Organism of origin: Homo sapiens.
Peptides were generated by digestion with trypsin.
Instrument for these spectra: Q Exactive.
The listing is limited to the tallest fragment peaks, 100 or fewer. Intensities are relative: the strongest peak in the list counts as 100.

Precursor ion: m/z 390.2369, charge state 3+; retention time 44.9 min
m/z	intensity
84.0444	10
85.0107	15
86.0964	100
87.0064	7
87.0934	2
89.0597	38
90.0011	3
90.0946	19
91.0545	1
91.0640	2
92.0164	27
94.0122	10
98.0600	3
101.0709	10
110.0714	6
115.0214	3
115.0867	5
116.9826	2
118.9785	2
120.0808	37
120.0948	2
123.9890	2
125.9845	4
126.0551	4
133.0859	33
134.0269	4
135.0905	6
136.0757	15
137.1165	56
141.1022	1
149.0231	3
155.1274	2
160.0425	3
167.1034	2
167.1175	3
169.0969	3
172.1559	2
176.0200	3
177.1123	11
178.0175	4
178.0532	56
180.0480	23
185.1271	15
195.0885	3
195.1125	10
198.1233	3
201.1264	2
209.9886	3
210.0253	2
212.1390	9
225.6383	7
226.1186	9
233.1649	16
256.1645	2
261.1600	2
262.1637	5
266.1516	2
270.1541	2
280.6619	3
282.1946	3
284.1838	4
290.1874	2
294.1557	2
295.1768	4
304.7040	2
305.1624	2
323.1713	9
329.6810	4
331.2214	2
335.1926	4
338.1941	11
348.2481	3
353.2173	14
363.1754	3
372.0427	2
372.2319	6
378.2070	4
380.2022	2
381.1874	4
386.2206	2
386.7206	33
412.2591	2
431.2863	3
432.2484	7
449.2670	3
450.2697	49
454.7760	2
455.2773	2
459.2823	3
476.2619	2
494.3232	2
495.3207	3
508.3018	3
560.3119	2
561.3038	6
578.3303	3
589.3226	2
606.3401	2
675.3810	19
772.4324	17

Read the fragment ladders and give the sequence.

The precursor at m/z 390.2369 with charge 3+ has a neutral mass of 1167.689 Da.

y ladder from the C-terminus, baseline water + proton = 19.018:
y1 185.1271: +166.1093 = R(+10.01)
y2 256.1645: +71.0374 = A
y3 353.2173: +97.0528 = P
y4 450.2697: +97.0524 = P
y5 578.3303: +128.0606 = Q
y6 675.3810: +97.0507 = P
y7 772.4324: +97.0514 = P
What remains between the final y ion and the whole peptide (MH+)? 396.26 = a stretch that the mass alone does not identify

For the b series, read from the N-terminus and start from a proton (1.007):
b2 261.1600: +260.1527 = possibly F + L/I
b? 494.3232: +233.1632 = a stretch that the mass alone does not identify

Joining the ladders at b 261.1600 and y 772.4324: 136.11 = K(+8.01)

Together the steps give [260.1527 Da]K(+8)PPQPPAR(+10), with each open stretch written as its mass.

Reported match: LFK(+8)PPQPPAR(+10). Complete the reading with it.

260.1527: LF, 260.152 by calculation
Total: 1167.688 Da calculated, 1167.689 Da from the precursor.

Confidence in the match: secure, 99%
Matched peaks: imm(L/I) (86.0964) | y4 (450.2697) | imm(F) (120.0808) | y7++ (386.7206) | y6 (675.3810) | y7 (772.4324) | a2 (233.1649) | y1 (185.1271) | y3 (353.2173) | y3++ (177.1123) | y6++ (338.1941) | imm(Q-NH3) (84.0444) | imm(Q) (101.0709) | internal-PPQ (323.1713) | y4++ (225.6383) | y5-NH3 (561.3038) | y7-NH3++ (378.2070) | y6-NH3++ (329.6810) | y5 (578.3303) | y1-H2O (167.1175) | internal-K(+8)PPQ (459.2823) | y2 (256.1645) | b2 (261.1600) | internal-K(+8)PP (331.2214) | b4 (494.3232) | internal-PPA (266.1516) | y8++ (454.7760)